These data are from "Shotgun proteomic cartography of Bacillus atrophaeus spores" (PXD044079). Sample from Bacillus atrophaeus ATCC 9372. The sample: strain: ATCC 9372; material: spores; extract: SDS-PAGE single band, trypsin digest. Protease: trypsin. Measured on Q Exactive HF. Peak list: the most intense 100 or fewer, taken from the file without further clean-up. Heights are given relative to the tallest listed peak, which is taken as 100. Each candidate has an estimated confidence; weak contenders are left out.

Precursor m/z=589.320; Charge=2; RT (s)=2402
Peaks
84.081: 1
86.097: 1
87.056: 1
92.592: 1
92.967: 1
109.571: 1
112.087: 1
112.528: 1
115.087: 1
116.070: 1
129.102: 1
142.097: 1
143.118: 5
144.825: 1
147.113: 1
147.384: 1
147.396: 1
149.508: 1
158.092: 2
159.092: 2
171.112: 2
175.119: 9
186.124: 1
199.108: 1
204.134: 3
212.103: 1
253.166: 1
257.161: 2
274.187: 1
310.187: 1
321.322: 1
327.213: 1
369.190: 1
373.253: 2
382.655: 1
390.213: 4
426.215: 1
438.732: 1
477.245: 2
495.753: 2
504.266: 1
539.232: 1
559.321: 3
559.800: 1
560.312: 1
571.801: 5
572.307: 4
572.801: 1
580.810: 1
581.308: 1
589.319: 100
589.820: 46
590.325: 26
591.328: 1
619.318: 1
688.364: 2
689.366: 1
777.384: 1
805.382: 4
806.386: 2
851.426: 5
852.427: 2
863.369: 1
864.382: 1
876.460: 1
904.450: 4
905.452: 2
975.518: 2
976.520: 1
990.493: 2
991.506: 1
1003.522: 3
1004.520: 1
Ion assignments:
- 175.119: y1 +R
- 274.187: y2 +V
- 373.253: y3 +V
- 559.321: y5 +GE
- 688.364: y6 +E
- 851.426: y7 +Y
- 426.215: y7++
- 504.266: y8++ +R
- 171.112: b2 +GI
- 327.213: b3 +R
- 619.318: b5 +YE
- 805.382: b7 +GE
- 904.450: b8 +V
- 1003.522: b9 +V
- 158.092: y1-NH3
- 257.161: y2-NH3
- 990.493: y8-NH3
- 495.753: y8-NH3++
- 310.187: b3-NH3
- 143.118: a2
- 777.384: a7
- 876.460: a8
- 975.518: a9
- 580.810: prec-NH3++
- 589.319: prec++
- 86.097: imm(L/I)
- 112.087: imm(R-NH3)
- 581.308: prec-NH3++ iso1
- 589.820: prec++ iso1
- 590.325: prec++ iso2
- 689.366: y6 iso1
- 806.386: b7 iso1
- 852.427: y7 iso1
- 905.452: b8 iso1
- 976.520: a9 iso1
- 1004.520: b9 iso1
Candidates:
#1 GIRYEGEVVR | very high
Modifications: none
Chemical formula: C51H84N16O16
Monoisotopic mass: 1176.6251 Da
Intensity explained: 87%
Cleavages seen: 7 of 9
Protein match: Large ribosomal subunit protein uL6 (rplF, A0ABM5M3Q7)
Protein positions: 162-171
Taxon: Bacillus atrophaeus
Neutral mass: 1176.625 Da